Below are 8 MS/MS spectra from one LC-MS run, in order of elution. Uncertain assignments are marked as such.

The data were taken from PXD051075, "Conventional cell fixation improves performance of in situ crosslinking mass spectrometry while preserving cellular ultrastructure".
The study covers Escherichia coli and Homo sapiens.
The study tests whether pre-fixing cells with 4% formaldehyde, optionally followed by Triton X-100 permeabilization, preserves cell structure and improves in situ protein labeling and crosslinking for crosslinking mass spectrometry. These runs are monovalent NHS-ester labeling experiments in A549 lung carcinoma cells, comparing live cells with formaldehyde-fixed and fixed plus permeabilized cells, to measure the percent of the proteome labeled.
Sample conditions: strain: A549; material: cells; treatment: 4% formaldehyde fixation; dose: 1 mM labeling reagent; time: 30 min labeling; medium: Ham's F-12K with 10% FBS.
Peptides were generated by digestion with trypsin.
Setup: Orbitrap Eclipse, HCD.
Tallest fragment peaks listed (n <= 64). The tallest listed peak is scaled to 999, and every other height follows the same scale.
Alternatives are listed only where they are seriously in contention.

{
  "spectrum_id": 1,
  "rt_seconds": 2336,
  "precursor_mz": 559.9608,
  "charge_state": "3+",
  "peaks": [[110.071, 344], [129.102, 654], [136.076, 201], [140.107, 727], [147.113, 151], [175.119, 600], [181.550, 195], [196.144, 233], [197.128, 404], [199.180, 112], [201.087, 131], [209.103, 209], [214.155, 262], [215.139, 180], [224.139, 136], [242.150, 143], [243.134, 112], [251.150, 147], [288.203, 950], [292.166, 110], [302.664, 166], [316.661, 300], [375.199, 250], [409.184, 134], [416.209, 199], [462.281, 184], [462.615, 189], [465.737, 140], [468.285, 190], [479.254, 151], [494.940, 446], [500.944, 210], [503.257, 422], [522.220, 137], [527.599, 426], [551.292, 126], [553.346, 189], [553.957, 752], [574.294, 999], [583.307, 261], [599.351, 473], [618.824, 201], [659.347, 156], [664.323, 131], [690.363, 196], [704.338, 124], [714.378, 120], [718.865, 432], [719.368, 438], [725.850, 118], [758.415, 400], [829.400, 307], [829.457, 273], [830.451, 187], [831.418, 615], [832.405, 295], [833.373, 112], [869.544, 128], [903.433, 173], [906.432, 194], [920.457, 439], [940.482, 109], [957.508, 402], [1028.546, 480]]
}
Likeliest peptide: QLAEAHAQAK(+56.03)AQAER [0.90]
Calculated mass: 1676.8594 Da; Backbone bonds with an ion: 11 of 14
Ion assignments: 175.119 y1, 375.199 y3, 503.257 y4, 574.294 y5, 758.415 y6, 829.457 y7, 957.508 y8, 479.254 y8^2, 1028.546 y9, 583.307 y10^2, 618.824 y11^2, 718.865 y13^2, 242.150 b2, 920.457 b9, 940.482 y8-NH3, 224.139 b2-H2O, 316.661 b6-H2O^2, 704.338 b7-NH3, 831.418 b8-H2O, 416.209 b8-H2O^2, 903.433 b9-NH3, 214.155 a2, 553.957 prec-H2O^3, 201.087 int(AE), 209.103 int(AH), 409.184 int(AEAH), 110.071 imm. H, 719.368 y13^2+i

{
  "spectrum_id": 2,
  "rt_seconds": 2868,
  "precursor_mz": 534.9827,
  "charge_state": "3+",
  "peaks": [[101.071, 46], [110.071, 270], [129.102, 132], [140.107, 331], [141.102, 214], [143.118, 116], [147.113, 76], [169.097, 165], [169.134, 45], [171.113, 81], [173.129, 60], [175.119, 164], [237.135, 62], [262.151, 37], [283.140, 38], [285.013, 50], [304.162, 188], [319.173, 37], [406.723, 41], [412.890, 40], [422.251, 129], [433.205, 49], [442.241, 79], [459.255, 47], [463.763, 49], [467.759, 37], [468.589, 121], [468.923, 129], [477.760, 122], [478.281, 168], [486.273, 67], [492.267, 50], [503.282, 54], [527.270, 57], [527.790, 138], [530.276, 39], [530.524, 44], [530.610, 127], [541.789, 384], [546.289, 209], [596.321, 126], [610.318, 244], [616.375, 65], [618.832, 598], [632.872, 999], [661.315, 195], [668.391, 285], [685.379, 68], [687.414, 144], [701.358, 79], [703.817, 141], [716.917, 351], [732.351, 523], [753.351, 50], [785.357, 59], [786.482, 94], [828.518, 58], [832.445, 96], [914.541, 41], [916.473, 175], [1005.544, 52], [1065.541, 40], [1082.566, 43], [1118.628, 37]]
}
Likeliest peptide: VAPAPARPSGPSK(+56.03)ALK [0.25]
Ion assignments: 147.113 y1, 422.251 y8^2, 632.872 y12^2, 668.391 y13^2, 716.917 y14^2, 478.281 y14^3, 171.113 b2, 129.102 y1-H2O, 143.118 a2, 610.318 int(PSGPSK(+56.03))

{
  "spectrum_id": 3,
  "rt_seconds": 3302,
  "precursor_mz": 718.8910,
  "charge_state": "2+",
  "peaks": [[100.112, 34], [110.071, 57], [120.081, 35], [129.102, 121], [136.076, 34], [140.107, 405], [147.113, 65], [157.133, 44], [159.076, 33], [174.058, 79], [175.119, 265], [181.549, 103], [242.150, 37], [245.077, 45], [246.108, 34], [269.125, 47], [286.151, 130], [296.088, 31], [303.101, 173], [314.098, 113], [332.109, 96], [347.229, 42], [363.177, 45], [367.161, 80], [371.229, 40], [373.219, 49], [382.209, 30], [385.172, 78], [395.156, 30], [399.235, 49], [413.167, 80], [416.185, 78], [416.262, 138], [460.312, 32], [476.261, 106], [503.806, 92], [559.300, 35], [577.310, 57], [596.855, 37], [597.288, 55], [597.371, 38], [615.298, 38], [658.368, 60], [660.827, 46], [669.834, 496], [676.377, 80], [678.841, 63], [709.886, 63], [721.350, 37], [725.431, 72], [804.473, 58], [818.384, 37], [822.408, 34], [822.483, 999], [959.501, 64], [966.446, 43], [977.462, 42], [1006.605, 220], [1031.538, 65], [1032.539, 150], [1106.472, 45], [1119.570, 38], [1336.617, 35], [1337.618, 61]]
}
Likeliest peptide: EDSVK(+56.03)PGAHLTVK [0.90]
Calculated mass: 1435.7671 Da; Backbone bonds with an ion: 9 of 12
Ion assignments: 147.113 y1, 347.229 y3, 460.312 y4, 597.371 y5, 725.431 y7, 822.483 y8, 1006.605 y9, 503.806 y9^2, 596.855 y11^2, 245.077 b2, 332.109 b3, 615.298 b5, 977.462 b9, 129.102 y1-H2O, 804.473 y8-H2O, 314.098 b3-H2O, 413.167 b4-H2O, 597.288 b5-H2O, 709.886 prec-H2O^2, 363.177 int(PGAH), 371.229 int(SVK(+56.03)), 476.261 int(PGAHL), 577.310 int(PGAHLT), 110.071 imm. H

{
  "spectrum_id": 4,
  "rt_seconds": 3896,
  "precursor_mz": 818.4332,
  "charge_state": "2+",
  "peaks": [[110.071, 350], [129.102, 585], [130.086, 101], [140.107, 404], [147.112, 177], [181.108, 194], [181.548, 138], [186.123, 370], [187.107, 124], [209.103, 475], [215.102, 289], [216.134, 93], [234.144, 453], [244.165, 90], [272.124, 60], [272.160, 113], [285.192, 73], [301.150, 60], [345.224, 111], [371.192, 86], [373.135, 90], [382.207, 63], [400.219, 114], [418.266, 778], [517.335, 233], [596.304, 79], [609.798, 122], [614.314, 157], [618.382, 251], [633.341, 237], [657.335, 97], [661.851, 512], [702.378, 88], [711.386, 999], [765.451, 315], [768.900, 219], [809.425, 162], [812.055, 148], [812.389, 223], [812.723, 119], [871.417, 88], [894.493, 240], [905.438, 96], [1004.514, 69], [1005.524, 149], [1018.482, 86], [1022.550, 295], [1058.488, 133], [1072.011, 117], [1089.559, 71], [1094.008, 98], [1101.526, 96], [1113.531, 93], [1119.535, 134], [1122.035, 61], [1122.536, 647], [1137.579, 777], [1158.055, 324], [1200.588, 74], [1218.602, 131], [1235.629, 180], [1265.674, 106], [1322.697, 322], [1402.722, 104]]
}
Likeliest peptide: VDVGKDQEFTVK(+56.03)SK [0.90]
Calculated mass: 1634.8516 Da; Backbone bonds with an ion: 13 of 13
Ion assignments: 147.112 y1, 234.144 y2, 418.266 y3, 517.335 y4, 618.382 y5, 765.451 y6, 894.493 y7, 1022.550 y8, 1137.579 y9, 1265.674 y10, 633.341 y10^2, 1322.697 y11, 661.851 y11^2, 711.386 y12^2, 768.900 y13^2, 215.102 b2, 371.192 b4, 614.314 b6, 871.417 b8, 1018.482 b9, 1119.535 b10, 1218.602 b11, 609.798 b11^2, 1402.722 b12, 129.102 y1-H2O, 130.086 y1-NH3, 216.134 y2-H2O, 1005.524 y8-NH3, 702.378 y12-H2O^2, 596.304 b6-H2O, 1101.526 b10-H2O, 1200.588 b11-H2O, 187.107 a2, 809.425 prec-H2O^2, 186.123 int(GK), 244.165 int(K(+56.03)S-CO), 272.124 int(DVG), 272.160 int(K(+56.03)S), 285.192 int(VGK), 301.150 int(GKD), 373.135 int(DQE), 400.219 int(DVGK)

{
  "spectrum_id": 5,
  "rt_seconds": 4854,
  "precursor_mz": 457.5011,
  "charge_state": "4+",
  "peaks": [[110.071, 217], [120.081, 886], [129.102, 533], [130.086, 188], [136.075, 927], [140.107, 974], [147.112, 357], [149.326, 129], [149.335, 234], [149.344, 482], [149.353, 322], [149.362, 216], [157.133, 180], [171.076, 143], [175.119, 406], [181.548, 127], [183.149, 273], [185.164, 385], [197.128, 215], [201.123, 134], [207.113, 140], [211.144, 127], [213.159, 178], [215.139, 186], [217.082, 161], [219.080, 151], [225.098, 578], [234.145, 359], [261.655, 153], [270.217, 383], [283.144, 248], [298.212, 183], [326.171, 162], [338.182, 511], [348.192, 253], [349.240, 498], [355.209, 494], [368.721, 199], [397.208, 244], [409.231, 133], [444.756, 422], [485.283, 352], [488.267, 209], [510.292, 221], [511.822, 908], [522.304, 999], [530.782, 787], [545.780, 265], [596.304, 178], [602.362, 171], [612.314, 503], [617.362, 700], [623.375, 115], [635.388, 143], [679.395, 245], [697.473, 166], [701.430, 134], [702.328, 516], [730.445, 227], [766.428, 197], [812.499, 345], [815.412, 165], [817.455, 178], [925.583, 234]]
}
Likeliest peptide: SHLK(+56.03)ITDSAGHILYSK picked at isotope +1 [0.90]
Calculated mass: 1824.9734 Da; Backbone bonds with an ion: 12 of 15
Ion assignments: 147.112 y1, 234.145 y2, 397.208 y3, 510.292 y4, 623.375 y5, 817.455 y7, 409.231 y7^2, 488.267 y9^2, 545.780 y10^2, 596.304 y11^2, 225.098 b2, 338.182 b3, 522.304 b4, 261.655 b4^2, 635.388 b5, 368.721 b6^2, 129.102 y1-H2O, 130.086 y1-NH3, 110.071 imm. H, 136.075 imm. Y

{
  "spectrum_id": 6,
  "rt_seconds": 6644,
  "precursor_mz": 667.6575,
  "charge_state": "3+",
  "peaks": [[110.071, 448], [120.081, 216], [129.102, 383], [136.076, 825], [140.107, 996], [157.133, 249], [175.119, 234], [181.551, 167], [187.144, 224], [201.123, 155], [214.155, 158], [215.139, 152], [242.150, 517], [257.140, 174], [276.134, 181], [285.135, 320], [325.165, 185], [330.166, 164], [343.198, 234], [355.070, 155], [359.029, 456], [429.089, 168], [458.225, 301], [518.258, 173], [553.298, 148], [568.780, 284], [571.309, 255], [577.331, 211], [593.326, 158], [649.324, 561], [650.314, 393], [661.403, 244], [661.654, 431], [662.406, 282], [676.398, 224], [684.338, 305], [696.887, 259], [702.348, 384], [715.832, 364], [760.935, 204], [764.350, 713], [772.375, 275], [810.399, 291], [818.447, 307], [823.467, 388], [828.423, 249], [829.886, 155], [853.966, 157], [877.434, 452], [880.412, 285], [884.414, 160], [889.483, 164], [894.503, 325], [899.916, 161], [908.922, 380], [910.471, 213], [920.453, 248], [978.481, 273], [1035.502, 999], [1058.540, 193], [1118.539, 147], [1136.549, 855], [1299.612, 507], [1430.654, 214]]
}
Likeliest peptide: (+56.03)-KGTDIMYTGTLDC(+57.02)WRK [0.50]; else K(+56.03)GTDIMYTGTLDC(+57.02)WRK [0.40]
Positional isomers that this scan does not fully resolve.
Ion assignments for the leading candidate: 649.324 y4, 325.165 y4^2, 764.350 y5, 877.434 y6, 978.481 y7, 1035.502 y8, 518.258 y8^2, 1136.549 y9, 568.780 y9^2, 1299.612 y10, 650.314 y10^2, 1430.654 y11, 715.832 y11^2, 772.375 y12^2, 829.886 y13^2, 880.412 y14^2, 908.922 y15^2, 242.150 b2, 343.198 b3, 458.225 b4, 571.309 b5, 702.348 b6, 129.102 y1-H2O, 1118.539 y9-H2O, 899.916 y15-H2O^2, 553.298 b5-H2O, 684.338 b6-H2O, 157.133 a1, 214.155 a2, 661.654 prec-H2O^3, 187.144 int(TL-CO), 215.139 int(TL), 330.166 int(TDI), 136.076 imm. Y

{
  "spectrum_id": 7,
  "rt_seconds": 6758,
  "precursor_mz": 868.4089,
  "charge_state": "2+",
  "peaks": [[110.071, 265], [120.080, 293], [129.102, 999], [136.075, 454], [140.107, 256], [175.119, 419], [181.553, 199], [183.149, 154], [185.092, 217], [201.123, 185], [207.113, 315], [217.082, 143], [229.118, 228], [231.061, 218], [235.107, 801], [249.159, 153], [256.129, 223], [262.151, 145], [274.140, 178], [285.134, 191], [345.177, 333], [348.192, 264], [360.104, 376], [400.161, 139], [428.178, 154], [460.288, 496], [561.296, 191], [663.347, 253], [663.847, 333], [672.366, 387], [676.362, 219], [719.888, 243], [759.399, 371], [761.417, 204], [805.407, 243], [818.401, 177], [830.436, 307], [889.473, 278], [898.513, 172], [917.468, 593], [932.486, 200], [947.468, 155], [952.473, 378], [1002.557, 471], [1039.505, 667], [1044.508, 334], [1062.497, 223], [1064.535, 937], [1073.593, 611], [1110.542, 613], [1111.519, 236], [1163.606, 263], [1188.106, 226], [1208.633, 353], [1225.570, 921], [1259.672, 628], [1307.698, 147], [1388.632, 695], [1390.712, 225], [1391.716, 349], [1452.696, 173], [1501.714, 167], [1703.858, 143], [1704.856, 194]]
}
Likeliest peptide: YALYDASFETK(+56.03)ESR [0.90]
Calculated mass: 1734.8101 Da; Backbone bonds with an ion: 10 of 13
Ion assignments: 175.119 y1, 262.151 y2, 676.362 y5, 805.407 y6, 952.473 y7, 1039.505 y8, 1110.542 y9, 1225.570 y10, 1388.632 y11, 1501.714 y12, 235.107 b2, 348.192 b3, 207.113 a2, 120.080 imm. F, 136.075 imm. Y

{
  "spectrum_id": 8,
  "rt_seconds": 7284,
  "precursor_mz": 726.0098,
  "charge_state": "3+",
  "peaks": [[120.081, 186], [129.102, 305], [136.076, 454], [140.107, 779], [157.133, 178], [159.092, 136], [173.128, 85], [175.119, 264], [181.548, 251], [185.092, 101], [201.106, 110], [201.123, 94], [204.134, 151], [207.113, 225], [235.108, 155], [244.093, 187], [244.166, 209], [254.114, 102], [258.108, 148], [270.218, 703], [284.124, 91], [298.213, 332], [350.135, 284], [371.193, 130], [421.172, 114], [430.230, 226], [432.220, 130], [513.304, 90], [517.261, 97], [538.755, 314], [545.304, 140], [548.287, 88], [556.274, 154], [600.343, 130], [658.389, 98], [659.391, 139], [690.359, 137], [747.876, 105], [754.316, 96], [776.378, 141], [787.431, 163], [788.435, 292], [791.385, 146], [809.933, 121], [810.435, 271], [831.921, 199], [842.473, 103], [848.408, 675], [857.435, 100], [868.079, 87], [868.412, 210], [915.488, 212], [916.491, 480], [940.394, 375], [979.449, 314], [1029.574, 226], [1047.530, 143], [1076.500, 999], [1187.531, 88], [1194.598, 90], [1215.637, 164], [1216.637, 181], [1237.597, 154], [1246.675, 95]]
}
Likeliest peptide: LK(+56.03)NTSEQDQPMGGWEMIR [0.90]
Calculated mass: 2175.0089 Da; Backbone bonds with an ion: 9 of 17
Ion assignments: 175.119 y1, 548.287 y4, 791.385 y6, 848.408 y7, 979.449 y8, 1076.500 y9, 538.755 y9^2, 298.213 b2, 513.304 b4, 857.435 b7, 1187.531 y10-NH3, 270.218 a2, 159.092 imm. W